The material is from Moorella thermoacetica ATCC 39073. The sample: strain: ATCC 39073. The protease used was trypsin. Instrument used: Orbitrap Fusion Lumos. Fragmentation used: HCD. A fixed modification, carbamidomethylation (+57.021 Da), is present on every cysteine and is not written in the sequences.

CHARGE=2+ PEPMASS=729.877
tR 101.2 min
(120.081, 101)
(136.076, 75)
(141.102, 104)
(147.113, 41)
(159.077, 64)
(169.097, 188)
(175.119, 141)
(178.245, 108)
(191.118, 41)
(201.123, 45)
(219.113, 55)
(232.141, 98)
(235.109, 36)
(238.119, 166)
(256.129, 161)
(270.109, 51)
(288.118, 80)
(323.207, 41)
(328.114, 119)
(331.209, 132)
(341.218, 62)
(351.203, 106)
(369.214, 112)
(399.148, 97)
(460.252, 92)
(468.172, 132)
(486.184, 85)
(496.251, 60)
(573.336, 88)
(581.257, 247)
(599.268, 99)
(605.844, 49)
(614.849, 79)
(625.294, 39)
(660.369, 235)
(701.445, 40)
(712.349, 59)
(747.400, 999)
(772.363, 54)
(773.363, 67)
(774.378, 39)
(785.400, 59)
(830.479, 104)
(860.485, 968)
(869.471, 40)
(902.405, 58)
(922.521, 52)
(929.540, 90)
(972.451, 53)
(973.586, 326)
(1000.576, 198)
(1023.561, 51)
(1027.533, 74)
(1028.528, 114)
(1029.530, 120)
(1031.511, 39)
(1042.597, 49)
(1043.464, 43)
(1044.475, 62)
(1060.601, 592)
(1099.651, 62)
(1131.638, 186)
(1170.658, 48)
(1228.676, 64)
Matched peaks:
m/z 175.119: y1
m/z 232.141: y2
m/z 331.209: y3
m/z 460.252: y4
m/z 573.336: y5
m/z 660.369: y6
m/z 747.400: y7
m/z 860.485: y8
m/z 1060.601: y10
m/z 1131.638: y11
m/z 614.849: y12(2+)
m/z 328.114: b3
m/z 399.148: b4
m/z 486.184: b5
m/z 599.268: b6
m/z 712.349: b7
m/z 1042.597: y10-18
m/z 605.844: y12-18(2+)
m/z 468.172: b5-18
m/z 581.257: b6-18
m/z 141.102: int(PA-28)
m/z 159.077: int(AS)
m/z 169.097: int(PA)
m/z 201.123: int(SL)
m/z 238.119: int(PAS-18)
m/z 256.129: int(PAS)
m/z 369.214: int(PASL)
Peptide: DDPASLISSLEVGR (firm, 99%)
Mods: none | Elemental formula: C61H103N17O24 | Monoisotopic mass: 1457.7362 Da | Intensity explained: 66% | Cleavages seen: 12 of 13 | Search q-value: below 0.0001 | Observed mass: 1457.739 Da
Likely interfering peptide: ESAAVAVESGLIVGR [z=2] - b3 288.118, y8 830.479, y9 929.540, y10 1000.576, y11 1099.651